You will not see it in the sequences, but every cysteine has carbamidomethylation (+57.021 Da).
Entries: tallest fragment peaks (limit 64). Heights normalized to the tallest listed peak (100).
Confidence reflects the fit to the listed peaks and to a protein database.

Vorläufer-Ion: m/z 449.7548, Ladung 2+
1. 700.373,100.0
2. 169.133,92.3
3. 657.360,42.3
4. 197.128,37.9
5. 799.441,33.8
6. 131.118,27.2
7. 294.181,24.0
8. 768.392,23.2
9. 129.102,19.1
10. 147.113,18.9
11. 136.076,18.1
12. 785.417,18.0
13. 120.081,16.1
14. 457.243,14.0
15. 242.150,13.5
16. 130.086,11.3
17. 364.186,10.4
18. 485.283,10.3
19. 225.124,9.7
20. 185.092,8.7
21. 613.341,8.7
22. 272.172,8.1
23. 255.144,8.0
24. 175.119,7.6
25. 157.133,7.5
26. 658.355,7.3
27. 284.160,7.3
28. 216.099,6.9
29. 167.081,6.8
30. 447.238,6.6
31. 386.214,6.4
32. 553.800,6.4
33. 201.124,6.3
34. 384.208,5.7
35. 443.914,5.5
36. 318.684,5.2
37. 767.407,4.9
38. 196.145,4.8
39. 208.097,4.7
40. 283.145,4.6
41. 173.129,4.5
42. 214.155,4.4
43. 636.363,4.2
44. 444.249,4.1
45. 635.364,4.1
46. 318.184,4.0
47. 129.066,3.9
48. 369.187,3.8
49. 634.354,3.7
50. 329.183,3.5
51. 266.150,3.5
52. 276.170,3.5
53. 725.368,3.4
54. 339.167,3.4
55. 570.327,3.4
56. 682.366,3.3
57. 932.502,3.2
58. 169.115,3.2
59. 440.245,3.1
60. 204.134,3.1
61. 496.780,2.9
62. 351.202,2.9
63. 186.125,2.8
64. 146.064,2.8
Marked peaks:
147.113: y1 +K
294.181: y2 +F
457.243: y3 +Y
570.327: y4 +L
657.360: y5 +S
785.417: y6 +Q
242.150: b2 +LQ
329.183: b3 +S
129.102: y1-H2O
130.086: y1-NH3
276.170: y2-H2O
767.407: y6-H2O
768.392: y6-NH3
384.208: y6-H2O 2+
225.124: b2-NH3
214.155: a2
364.186: internal SLY
120.081: immonium F
136.076: immonium Y
Putative peptide: LQSLYFK
Estimated probability: 99%
Calculated mass: 897.4960 Da
Matched intensity: 35%
Backbone bonds with an ion: 6 of 6
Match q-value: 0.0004
Precursor neutral mass: 897.495 Da
Order not shown by the fragments: none

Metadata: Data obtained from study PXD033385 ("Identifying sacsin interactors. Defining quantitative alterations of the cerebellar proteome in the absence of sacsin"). Species in the dataset: Homo sapiens and Mus musculus. Sample details: strain: C57BL/6; material: cerebellum; genotype: wild type; extract: whole tissue lysate (8 M urea); method: Orbitrap Exploris 480. The peptides result from digestion with trypsin. Fragmentation: HCD.